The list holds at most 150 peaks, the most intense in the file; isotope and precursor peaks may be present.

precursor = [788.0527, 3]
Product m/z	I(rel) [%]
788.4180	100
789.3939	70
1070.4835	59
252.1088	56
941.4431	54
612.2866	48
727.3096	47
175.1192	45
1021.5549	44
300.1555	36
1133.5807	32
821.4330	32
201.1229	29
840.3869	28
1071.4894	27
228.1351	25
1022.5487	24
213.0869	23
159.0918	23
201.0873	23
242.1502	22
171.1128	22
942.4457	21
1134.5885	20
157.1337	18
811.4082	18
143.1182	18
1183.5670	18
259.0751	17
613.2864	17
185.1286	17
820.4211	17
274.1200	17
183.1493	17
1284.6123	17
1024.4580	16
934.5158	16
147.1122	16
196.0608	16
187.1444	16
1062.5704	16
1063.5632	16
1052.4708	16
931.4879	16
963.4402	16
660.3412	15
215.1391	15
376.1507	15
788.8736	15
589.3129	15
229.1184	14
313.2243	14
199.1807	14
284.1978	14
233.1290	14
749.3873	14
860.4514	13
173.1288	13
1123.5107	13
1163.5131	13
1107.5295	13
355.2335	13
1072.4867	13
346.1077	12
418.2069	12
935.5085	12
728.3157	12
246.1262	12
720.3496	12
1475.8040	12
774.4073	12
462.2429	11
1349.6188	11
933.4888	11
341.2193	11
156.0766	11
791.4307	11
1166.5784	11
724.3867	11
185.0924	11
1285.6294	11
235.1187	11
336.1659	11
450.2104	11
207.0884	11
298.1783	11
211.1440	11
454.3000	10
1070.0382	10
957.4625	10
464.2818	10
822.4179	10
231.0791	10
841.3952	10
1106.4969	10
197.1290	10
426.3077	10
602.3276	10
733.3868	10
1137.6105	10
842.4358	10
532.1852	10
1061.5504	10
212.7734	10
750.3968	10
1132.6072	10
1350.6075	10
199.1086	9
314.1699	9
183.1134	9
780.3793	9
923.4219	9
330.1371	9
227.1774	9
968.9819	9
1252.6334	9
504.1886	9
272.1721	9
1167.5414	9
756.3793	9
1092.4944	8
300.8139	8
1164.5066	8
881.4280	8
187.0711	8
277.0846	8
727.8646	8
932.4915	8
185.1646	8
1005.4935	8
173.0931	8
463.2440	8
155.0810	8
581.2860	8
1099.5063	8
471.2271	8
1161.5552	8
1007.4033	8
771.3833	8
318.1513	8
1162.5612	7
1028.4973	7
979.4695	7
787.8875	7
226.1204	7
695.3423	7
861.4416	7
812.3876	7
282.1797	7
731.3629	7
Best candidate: TPHNPISLAM(ox)TLETLDGHQDR
Estimated probability: 0.99
Modifications: oxidation on M10
Chemical formula: C99H160N30O35S
Theoretical neutral mass: 2361.1383 Da
Neutral mass: 2361.136 Da
Fragment matches:
mz,ion
175.12,y1+
418.21,y3+
612.29,y5+
727.31,y6+
840.39,y7+
941.44,y8+
471.23,y8++
1070.48,y9+
1183.57,y10+
1284.61,y11+
199.11,b2+
336.17,b3+
450.21,b4+
660.34,b6+
860.45,b8+
931.49,b9+
923.42,y8-H2O+
1052.47,y9-H2O+
1005.49,y18-NH3++
318.15,b3-H2O+
842.44,b8-H2O+
1161.56,b11-H2O+
581.29,b11-H2O++
1028.50,b19-NH3++
171.11,a2+
462.24,int(HNPI)
613.29,y5+ M+1
728.32,y6+ M+1
841.40,y7+ M+1
932.49,b9+ M+1
942.45,y8+ M+1
1071.49,y9+ M+1
1072.49,y9+ M+2
1162.56,b11-H2O+ M+1

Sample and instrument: The sample originates from Rattus norvegicus. Conditions of this sample: strain: Sprague-Dawley; material: liver; treatment: none (standard diet alone); dose: 0 mg/kg body weight; medium: standard diet; time: 12 weeks. The digest was prepared with trypsin. Setup: Q Exactive, HCD.